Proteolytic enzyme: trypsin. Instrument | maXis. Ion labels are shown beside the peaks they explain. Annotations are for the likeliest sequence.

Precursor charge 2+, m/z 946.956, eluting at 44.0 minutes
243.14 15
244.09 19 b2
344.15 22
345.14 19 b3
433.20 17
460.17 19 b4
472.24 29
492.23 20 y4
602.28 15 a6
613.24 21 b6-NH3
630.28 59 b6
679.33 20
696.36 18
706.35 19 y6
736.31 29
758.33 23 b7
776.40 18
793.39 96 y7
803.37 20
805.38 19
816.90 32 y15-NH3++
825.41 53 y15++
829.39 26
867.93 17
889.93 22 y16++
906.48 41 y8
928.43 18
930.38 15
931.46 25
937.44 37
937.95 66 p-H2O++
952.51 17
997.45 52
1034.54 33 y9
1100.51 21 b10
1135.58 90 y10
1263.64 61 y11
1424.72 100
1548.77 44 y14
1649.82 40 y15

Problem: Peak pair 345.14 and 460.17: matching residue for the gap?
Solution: Measured gap 115.03 versus residue mass 115.03: a match to asparagine (N) with deamidation.

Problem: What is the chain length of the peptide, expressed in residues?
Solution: Residue count: 17.

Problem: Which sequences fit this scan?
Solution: NETN[Deamidated]GLQTQISTLETDK (0.99)

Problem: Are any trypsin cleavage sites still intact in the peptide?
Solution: No missed cleavages.

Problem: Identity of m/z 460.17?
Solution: The signal at m/z 460.17 is annotated b4: the first 4 residues (NETN), charge 1+.